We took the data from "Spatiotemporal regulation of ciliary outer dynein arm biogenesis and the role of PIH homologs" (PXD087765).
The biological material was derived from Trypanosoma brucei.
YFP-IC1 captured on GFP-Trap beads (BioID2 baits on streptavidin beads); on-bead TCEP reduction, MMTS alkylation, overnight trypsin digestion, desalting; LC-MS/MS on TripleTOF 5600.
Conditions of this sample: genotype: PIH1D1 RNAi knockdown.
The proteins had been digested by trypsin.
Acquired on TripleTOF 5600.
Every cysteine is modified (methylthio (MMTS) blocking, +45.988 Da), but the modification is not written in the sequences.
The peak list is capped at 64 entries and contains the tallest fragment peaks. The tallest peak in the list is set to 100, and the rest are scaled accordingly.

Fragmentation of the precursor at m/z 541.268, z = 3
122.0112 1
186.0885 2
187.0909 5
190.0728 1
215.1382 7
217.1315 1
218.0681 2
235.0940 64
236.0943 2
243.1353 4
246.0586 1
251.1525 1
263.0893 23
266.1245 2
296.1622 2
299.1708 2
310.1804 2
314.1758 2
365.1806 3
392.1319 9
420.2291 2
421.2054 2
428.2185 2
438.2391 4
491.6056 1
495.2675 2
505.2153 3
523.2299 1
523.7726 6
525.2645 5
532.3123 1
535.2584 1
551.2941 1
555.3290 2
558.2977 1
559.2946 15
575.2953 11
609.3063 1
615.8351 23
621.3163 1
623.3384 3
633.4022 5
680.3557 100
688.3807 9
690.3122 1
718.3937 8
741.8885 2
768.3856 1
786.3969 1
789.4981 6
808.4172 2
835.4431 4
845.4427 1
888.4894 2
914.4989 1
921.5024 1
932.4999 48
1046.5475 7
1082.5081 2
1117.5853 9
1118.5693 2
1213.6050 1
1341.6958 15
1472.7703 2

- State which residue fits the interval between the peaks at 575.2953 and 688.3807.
  Spacing 113.0854 -> leucine or isoleucine (L/I), residue mass 113.0841.

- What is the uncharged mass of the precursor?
  Neutral mass = 3 × (m/z − 1.00728) = 1620.782 Da.

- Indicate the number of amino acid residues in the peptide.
  Its length is 13 residues.

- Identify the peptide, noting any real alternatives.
  CIEIANPFLHQYK (prob. 0.99)

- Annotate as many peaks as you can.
  680.3557 y11^2 | 235.0940 a2 | 932.4999 y7 | 263.0893 b2 | 615.8351 y10^2 | 1341.6958 y11-H2O | 559.2946 y9^2 | 575.2953 y4 | 392.1319 b3 | 688.3807 y5 | 1117.5853 y9 | 215.1382 IE-CO internal | 1046.5475 y8 | 523.7726 y8^2 | 835.4431 y6 | 243.1353 IE internal | 438.2391 y3 | 623.3384 PFLHQ internal | 505.2153 b4 | 299.1708 IAN internal | 236.0943 a2 M+1 | 296.1622 EIA-H2O internal | 420.2291 y3-H2O | 310.1804 y2 | 428.2185 EIAN internal | 495.2675 PFLH internal | 186.0885 AN internal | 266.1245 HQ internal | 314.1758 EIA internal | 1472.7703 y12 | 421.2054 y3-NH3 | 251.1525 LH internal | 786.3969 PFLHQY internal | 491.6056 y12^3 | 535.2584 p-H2O^3 | 122.0112 a1